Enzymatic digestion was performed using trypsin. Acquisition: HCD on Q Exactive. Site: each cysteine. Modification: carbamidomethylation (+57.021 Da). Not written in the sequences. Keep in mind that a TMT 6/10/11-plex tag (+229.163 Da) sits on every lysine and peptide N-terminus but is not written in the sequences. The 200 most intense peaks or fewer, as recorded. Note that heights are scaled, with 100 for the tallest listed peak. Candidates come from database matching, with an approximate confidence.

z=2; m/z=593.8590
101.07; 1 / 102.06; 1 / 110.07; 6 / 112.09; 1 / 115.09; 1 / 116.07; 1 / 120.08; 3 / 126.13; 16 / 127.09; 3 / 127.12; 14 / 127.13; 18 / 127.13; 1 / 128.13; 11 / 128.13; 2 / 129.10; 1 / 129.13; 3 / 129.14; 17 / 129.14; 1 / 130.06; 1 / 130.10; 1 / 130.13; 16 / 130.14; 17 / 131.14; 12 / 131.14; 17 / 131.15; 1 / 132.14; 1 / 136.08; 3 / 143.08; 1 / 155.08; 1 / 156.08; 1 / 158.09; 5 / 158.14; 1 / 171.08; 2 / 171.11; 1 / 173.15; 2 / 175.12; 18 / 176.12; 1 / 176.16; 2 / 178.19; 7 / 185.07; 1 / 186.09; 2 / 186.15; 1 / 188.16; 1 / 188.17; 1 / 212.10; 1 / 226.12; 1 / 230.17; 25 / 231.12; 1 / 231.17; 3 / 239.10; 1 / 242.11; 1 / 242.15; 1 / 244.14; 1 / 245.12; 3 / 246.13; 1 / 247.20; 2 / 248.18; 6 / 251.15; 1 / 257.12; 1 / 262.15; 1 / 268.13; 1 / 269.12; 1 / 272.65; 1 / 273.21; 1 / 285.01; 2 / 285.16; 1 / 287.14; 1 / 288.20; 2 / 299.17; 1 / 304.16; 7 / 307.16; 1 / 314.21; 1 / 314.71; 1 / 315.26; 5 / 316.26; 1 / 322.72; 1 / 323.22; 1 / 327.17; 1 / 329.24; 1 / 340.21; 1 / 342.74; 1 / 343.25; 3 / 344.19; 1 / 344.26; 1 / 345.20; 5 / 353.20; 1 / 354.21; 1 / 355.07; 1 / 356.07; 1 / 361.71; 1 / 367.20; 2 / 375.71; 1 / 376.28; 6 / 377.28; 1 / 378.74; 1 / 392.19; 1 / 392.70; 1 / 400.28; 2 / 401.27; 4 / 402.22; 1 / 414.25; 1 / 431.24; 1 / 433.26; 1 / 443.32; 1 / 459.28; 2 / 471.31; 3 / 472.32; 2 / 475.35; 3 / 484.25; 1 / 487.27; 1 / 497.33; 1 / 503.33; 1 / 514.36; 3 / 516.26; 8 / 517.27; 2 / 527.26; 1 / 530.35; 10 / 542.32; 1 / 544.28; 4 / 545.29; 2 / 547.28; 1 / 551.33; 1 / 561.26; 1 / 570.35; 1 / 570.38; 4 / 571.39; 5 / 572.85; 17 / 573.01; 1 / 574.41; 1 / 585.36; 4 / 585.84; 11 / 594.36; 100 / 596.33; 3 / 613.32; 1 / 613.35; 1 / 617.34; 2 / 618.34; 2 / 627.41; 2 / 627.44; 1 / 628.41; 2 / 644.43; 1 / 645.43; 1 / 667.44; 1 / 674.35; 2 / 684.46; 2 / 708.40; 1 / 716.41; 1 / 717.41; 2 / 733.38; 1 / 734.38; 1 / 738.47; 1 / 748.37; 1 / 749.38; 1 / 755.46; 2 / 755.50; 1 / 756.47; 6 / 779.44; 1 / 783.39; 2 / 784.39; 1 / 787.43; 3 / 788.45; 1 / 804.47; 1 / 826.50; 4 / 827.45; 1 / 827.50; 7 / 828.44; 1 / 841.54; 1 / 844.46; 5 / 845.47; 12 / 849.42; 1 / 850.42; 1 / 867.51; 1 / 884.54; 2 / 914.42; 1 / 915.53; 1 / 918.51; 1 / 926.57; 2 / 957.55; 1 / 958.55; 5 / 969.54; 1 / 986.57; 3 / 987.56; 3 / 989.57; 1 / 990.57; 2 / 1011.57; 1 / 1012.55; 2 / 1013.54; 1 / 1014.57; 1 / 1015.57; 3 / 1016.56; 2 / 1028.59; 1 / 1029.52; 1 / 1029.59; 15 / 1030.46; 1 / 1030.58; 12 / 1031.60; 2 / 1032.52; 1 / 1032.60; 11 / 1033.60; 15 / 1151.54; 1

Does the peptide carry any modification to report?
None.

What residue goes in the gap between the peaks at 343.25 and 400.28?
The gap is 57.03, which matches glycine (G), residue mass 57.02.

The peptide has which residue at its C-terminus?
R, that is, arginine.

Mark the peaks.
intact tag 230.17
y1+ 175.12
reporter ion 127.13
reporter ion 129.14
reporter ion 131.14
reporter ion 130.14
reporter ion 130.13
reporter ion 126.13
reporter ion 127.12
reporter ion 131.14
reporter ion 128.13
a1+ 315.26
y1-NH3+ 158.09
y9+ 844.46
b4+ 570.38
b7+ 826.50
b3+ 471.31
reporter ion 129.13
y2-NH3+ 245.12
b1+ 343.25
intact tag isotope 231.17
b6+ 755.46
b3+ isotope 472.32
reporter ion 128.13
y6+ 617.34
b5+ 627.41
b2+ 400.28
y1+ isotope 176.12
b1+ isotope 344.26
a1+ isotope 316.26
y3-NH3+ 344.19
immonium R-NH3 112.09
y2+ 262.15
y2-NH3+ isotope 246.13
a3+ 443.32
reporter ion 131.15
reporter ion 129.14
y7+ 716.41
reporter ion 127.13
reporter ion isotope 132.14
y2-H2O+ 244.14
immonium Q 101.07

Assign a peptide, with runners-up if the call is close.
IGAVGQAVSR
P(correct): 99%
Next best: n/a